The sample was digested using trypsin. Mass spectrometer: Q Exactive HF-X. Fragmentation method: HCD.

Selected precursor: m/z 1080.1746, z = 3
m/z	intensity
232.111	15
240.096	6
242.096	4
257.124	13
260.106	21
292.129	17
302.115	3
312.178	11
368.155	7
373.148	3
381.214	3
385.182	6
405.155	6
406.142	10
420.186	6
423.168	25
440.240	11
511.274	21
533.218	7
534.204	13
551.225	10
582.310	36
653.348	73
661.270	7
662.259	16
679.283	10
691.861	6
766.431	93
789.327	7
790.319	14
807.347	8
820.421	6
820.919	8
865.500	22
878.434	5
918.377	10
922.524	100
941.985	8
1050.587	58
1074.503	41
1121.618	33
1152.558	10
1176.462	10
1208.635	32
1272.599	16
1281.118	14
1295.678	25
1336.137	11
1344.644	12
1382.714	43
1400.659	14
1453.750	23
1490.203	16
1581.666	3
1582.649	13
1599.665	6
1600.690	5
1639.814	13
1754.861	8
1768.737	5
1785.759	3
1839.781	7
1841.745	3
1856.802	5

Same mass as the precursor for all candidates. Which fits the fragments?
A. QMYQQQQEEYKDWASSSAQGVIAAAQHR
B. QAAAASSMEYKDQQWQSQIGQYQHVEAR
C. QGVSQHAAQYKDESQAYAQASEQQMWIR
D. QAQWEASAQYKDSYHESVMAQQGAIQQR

Result: A, QMYQQQQEEYKDWASSSAQGVIAAAQHR. b and y ions matched: 30 for A, 0 for B, 0 for C and 0 for D.

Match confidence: 0.99
Matched peaks: [(922.524, "y9"), (766.431, "y7"), (653.348, "y6"), (1050.587, "y10"), (1382.714, "y14"), (1074.503, "prec-NH3+++"), (582.310, "y5"), (1121.618, "y11"), (1208.635, "y12"), (423.168, "b3"), (1295.678, "y13"), (1453.750, "y15"), (865.500, "y8"), (260.106, "b2"), (511.274, "y4"), (292.129, "internal YQ"), (1490.203, "y26++"), (662.259, "b5-NH3"), (232.111, "a2"), (790.319, "b6-NH3"), (1639.814, "y16"), (257.124, "internal QQ"), (1582.649, "b12-NH3"), (534.204, "b4-NH3"), (1344.644, "y24++"), (440.240, "y3"), (1336.137, "y24-NH3++"), (312.178, "y2"), (918.377, "b7-NH3"), (551.225, "b4"), (679.283, "b5"), (1152.558, "y21++"), (406.142, "b3-NH3"), (1176.462, "b9-NH3"), (807.347, "b6"), (941.985, "y18++"), (1754.861, "y17"), (820.919, "y16++ isotope"), (533.218, "b4-H2O"), (789.327, "b6-H2O"), (1839.781, "b14-NH3"), (661.270, "b5-H2O"), (820.421, "y16++"), (385.182, "internal QQQ"), (420.186, "internal YQQ"), (691.861, "y14++"), (405.155, "b3-H2O"), (1599.665, "b12"), (1768.737, "b13-NH3"), (1856.802, "b14"), (242.096, "b2-H2O"), (373.148, "internal DWA"), (302.115, "internal DW"), (1581.666, "b12-H2O"), (1785.759, "b13")]